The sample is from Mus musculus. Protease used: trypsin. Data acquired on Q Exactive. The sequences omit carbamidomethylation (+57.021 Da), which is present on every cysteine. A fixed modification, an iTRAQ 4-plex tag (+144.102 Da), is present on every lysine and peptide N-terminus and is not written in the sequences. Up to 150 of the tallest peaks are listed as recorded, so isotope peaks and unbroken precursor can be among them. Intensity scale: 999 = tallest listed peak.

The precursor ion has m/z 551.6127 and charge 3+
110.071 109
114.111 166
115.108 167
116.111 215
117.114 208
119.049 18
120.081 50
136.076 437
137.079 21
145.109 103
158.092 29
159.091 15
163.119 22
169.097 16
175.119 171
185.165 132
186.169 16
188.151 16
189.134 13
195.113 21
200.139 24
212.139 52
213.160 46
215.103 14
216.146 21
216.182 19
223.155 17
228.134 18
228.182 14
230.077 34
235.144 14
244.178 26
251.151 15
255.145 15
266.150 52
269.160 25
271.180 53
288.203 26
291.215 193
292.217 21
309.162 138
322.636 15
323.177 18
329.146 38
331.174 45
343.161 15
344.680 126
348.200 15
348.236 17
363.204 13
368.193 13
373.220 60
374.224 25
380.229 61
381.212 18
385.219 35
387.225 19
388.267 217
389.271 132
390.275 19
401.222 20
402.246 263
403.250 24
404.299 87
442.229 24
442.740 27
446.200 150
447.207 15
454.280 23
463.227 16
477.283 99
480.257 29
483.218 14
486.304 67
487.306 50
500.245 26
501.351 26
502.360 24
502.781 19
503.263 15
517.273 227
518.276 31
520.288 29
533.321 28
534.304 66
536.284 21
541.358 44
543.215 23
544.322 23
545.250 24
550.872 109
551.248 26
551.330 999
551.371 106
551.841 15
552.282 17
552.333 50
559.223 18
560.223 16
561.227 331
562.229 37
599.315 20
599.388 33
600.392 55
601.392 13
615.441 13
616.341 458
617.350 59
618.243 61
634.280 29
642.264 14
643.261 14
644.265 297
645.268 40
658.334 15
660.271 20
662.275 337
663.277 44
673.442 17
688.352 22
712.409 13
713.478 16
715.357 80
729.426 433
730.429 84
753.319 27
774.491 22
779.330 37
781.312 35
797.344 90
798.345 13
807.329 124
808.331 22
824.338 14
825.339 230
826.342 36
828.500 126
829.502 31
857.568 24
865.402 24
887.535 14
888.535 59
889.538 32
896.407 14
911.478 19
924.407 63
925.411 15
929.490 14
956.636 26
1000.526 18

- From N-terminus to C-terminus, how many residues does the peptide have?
  Peptide length = 13 residues.

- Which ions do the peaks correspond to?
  {"616.341": "y5", "136.076": "immonium Y", "729.426": "y6", "662.275": "b5", "561.227": "b4", "644.265": "b5-H2O", "402.246": "y3", "825.339": "b6", "517.273": "y4", "116.111": "reporter ion", "117.114": "reporter ion", "175.119": "y1", "115.108": "reporter ion", "114.111": "reporter ion", "446.200": "b3", "185.165": "VI-CO internal", "828.500": "y7", "807.329": "b6-H2O", "145.109": "intact tag", "797.344": "a6", "730.429": "y6 iso1", "924.407": "b7", "617.350": "y5 iso1", "271.180": "y2-NH3", "213.160": "VI internal", "331.174": "b2", "663.277": "b5 iso1", "645.268": "b5-H2O iso1", "329.146": "VDN internal", "562.229": "b4 iso1", "826.342": "b6 iso1", "385.219": "y3-NH3", "230.077": "DN internal", "518.276": "y4 iso1", "829.502": "y7 iso1", "634.280": "a5", "158.092": "y1-NH3", "288.203": "y2", "500.245": "y4-NH3", "200.139": "NL-CO internal", "403.250": "y3 iso1", "442.229": "IVDN internal", "543.215": "b4-H2O", "808.331": "b6-H2O iso1", "137.079": "immonium Y iso1", "216.146": "b1", "599.315": "y5-NH3", "228.134": "NL internal", "188.151": "a1", "186.169": "VI-CO internal iso1", "447.207": "b3 iso1", "343.161": "DNL internal", "925.411": "b7 iso1", "896.407": "a7", "215.103": "VD internal", "798.345": "a6 iso1"}

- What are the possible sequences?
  {"ADDDTYVIVDNLR": 0.99}

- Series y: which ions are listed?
  y1, y2, y3, y4, y5, y6 and y7.